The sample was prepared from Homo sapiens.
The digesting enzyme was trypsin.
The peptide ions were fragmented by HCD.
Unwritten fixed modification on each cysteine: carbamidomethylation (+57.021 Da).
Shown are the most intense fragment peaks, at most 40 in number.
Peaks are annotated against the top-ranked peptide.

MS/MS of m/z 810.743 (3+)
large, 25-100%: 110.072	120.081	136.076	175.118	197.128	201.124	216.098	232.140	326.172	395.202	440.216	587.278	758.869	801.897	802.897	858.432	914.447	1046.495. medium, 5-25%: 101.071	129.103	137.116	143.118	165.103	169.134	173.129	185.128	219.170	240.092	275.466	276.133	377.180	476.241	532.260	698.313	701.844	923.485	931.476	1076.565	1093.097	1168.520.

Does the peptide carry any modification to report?
Yes. To be listed: cyclisation to pyroglutamate on the N-terminus.

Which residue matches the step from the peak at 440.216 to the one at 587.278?
A residue mass of 147.068, that of phenylalanine (F), matches the observed gap of 147.062.

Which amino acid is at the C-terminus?
That is arginine (R).

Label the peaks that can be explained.
175.118 (y1) | 232.140 (y2) | 395.202 (y3) | 532.260 (y4) | 931.476 (y8) | 1046.495 (y9) | 701.844 (y12++) | 801.897 (y14++) | 858.432 (y15++) | 326.172 (b3) | 440.216 (b4) | 587.278 (b5) | 914.447 (y8-NH3) | 698.313 (b6-NH3) | 197.128 (a2) | 173.129 (internal-LS-CO) | 185.128 (internal-LA) | 201.124 (internal-LS) | 216.098 (internal-TN) | 276.133 (internal-FQ) | 101.071 (immonium Q) | 110.072 (immonium H) | 120.081 (immonium F) | 136.076 (immonium Y)

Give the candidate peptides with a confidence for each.
[-17.0265]-QITNFQLSIENLDQSLAHYGR
Est. probability: 0.99

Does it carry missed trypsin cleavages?
No.

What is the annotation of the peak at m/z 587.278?
At m/z 587.278 the ion is b5, which denotes the first 5 residues (QITNF), charge 1+.